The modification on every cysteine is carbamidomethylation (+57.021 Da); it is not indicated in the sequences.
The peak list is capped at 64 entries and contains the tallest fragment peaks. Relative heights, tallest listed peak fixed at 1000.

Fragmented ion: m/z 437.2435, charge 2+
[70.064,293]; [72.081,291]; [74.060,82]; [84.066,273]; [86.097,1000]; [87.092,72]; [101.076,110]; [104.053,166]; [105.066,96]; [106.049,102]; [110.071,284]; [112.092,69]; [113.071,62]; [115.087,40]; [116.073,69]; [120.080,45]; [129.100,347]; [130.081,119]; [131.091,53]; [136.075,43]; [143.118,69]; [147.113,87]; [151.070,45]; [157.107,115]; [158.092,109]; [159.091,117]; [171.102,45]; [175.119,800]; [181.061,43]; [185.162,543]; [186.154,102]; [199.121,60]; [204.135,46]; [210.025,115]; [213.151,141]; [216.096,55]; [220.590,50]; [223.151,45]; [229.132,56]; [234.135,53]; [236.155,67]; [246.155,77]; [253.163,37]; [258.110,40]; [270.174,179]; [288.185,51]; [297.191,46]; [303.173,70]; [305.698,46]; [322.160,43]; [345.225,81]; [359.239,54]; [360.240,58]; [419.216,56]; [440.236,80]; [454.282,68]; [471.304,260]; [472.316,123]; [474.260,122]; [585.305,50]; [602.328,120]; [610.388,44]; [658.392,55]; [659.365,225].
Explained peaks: 175.119 y1 +R; 246.155 y2 +A; 345.225 y3 +V; 474.260 y4 +E; 602.328 y5 +Q; 157.107 y1-18; 158.092 y1-17; 229.132 y2-17; 585.305 y5-17; 74.060 a1; 72.081 immonium V; 86.097 immonium L/I
Putative peptide: TGLQEVAR
Confidence in the match: 0.99
Could also be: none
Mods: none
Chemical formula: C36H64N12O13
Theoretical neutral mass: 872.4716 Da
Error: +1.0 ppm
Matched intensity: 35%
Organism: Mus musculus
Measured neutral mass: 872.472 Da
Stretches of unproven order: T1-L3

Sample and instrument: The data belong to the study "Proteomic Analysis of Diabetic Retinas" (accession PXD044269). The analysed material came from Mus musculus. Protein digestion was performed with trypsin. MS instrument: LTQ Orbitrap Velos.